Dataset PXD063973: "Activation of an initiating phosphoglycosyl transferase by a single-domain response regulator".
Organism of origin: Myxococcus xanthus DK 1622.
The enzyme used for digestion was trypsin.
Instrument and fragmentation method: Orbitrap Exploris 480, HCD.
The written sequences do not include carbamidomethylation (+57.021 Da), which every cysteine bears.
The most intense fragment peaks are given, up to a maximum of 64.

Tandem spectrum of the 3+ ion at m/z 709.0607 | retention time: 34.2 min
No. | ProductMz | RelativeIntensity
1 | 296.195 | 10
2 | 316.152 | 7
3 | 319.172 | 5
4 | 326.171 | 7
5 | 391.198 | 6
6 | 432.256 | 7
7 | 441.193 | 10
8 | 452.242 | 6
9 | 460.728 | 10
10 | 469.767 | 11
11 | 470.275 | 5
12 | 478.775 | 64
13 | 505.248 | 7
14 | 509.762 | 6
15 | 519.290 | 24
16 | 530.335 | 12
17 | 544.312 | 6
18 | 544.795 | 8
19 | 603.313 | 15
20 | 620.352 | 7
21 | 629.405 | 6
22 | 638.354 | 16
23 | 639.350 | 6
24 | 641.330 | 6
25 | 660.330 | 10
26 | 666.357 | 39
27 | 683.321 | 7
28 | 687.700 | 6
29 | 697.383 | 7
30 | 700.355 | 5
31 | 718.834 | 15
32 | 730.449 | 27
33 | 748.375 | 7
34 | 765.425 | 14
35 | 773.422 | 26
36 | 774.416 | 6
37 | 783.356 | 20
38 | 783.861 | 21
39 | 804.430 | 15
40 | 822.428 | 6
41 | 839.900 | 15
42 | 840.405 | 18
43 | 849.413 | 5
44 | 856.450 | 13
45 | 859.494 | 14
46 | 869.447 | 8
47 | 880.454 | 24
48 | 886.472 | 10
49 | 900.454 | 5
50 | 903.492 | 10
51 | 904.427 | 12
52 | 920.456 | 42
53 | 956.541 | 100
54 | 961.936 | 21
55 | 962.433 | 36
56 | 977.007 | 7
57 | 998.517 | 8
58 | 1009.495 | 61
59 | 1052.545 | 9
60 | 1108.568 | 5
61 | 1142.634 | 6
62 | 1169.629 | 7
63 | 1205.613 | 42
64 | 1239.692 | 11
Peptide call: FTPVVVNEPSVPETVEILR (probable)
PTMs: none | Theoretical neutral mass: 2124.1467 Da | Precursor mass error: +6.4 ppm | Explained intensity: 34% | From protein: ClpA/B family protein (MXAN_4178, Q1D4S0) | Protein positions: 428-446 | Taxon: Myxococcus xanthus
Peak labels:
* 296.195 = internal PVV
* 326.171 = internal VPE
* 469.767 = y8-H2O²⁺
* 478.775 = y8²⁺
* 530.335 = y4
* 544.312 = b5
* 620.352 = y11²⁺
* 629.405 = y5
* 638.354 = internal PVVVNE
* 730.449 = y6
* 859.494 = y7
* 869.447 = b8-NH3
* 886.472 = b8
* 956.541 = y8
* 1052.545 = b10-H2O
* 1142.634 = y10
* 1169.629 = b11
* 1239.692 = y11